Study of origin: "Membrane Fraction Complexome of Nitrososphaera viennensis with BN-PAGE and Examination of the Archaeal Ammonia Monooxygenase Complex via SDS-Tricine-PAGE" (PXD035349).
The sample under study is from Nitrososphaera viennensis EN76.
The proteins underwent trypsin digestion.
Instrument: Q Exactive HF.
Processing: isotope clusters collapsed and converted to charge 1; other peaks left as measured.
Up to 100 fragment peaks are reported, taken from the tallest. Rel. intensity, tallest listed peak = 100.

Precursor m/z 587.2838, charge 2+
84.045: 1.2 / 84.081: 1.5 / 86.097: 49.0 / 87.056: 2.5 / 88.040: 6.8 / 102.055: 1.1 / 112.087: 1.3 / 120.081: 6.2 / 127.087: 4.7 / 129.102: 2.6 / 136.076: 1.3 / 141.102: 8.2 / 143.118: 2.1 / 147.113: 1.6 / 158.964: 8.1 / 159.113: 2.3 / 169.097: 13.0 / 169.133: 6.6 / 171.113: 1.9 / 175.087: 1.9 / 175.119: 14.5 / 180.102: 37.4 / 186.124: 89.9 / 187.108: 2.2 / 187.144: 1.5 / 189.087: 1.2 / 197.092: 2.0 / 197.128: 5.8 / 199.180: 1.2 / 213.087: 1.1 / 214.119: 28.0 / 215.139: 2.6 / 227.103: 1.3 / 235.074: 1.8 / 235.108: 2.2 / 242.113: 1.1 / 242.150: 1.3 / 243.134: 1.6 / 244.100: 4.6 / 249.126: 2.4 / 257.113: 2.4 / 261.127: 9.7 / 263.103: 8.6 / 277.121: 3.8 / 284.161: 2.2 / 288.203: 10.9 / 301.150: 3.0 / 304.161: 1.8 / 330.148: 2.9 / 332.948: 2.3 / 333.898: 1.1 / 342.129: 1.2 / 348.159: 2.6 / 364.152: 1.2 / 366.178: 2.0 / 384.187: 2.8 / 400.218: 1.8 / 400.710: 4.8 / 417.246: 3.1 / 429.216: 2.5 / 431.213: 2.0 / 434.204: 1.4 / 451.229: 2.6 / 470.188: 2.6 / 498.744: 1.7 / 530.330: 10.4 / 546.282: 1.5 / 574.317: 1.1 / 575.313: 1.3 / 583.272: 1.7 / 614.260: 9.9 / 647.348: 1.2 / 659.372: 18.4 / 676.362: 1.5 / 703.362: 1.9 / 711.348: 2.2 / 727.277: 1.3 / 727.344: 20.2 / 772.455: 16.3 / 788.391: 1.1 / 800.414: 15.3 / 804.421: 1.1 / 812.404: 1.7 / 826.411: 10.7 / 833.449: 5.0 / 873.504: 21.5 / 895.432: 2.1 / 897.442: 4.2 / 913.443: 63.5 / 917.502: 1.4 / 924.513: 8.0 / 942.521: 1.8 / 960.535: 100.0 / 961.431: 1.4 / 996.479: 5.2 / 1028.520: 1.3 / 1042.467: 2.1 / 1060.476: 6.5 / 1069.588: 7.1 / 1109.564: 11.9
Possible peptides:
- LM(ox)SVIM(diox)FER (probable)
Modifications: oxidation on M2 and dioxidation on M6
Theoretical neutral mass: 1172.5570 Da
Precursor mass error: -3.3 ppm
Explained intensity: 29%
Backbone bonds with an ion: 8 of 8
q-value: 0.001
Protein: Proteasome subunit beta (psmB1, A0A060HGL0)
Organism: Nitrososphaera viennensis
Residues whose order the peaks leave open: none
Fragment assignments:
mz,ion
913.443,y7
86.097,immonium L/I
727.344,y5
175.119,y1
826.411,y6
614.260,y4
261.127,b2
1060.476,y8
120.081,immonium F
197.128,b2-CH4SO
996.479,y8-CH4SO
330.148,b3-H2O
348.159,b3
451.229,y3
429.216,b4-H2O
284.161,b3-CH4SO
895.432,y7-H2O
1042.467,y8-H2O
304.161,y2
434.204,y3-NH3
112.087,immonium R-NH3
84.045,immonium E-H2O
102.055,immonium E